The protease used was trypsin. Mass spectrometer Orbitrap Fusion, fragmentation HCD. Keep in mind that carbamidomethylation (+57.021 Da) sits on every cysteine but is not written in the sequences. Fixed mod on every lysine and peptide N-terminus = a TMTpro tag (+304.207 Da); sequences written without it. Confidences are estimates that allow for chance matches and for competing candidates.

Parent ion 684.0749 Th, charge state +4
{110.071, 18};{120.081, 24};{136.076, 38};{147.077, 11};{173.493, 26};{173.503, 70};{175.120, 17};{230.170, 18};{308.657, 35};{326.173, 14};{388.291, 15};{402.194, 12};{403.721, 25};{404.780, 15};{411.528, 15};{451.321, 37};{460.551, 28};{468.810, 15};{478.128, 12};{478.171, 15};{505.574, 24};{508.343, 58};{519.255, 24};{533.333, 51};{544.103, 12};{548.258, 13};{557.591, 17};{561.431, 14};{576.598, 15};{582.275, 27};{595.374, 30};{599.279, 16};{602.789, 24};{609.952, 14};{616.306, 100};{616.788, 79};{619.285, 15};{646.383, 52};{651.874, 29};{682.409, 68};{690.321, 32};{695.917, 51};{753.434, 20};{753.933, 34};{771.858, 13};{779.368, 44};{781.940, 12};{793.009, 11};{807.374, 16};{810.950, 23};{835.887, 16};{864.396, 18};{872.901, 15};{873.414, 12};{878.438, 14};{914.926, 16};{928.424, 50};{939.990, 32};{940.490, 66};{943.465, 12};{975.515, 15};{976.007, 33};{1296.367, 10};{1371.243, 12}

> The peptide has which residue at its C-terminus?
R, that is, arginine.

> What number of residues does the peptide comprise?
A total of 21 residues.

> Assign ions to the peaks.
{"immonium H": 110.071, "immonium F": 120.081, "immonium Y": 136.076, "y1": 175.120, "y6++": 308.657, "b4++": 403.721, "b7+++": 411.528, "b8+++": 460.551, "y5": 519.255, "b6++": 548.258, "b11+++": 557.591, "b12+++": 576.598, "y6-NH3": 599.279, "y6": 616.306, "b7++": 616.788, "b13+++": 619.285, "b8++": 690.321, "b9++": 771.858, "y7": 779.368, "b10++": 807.374, "b11++": 835.887, "b12++": 864.396, "y8": 878.438, "b13++": 928.424}

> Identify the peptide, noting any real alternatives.
TREN[Deamidated]ECHFYAGGQVYPGEASR, probability 95%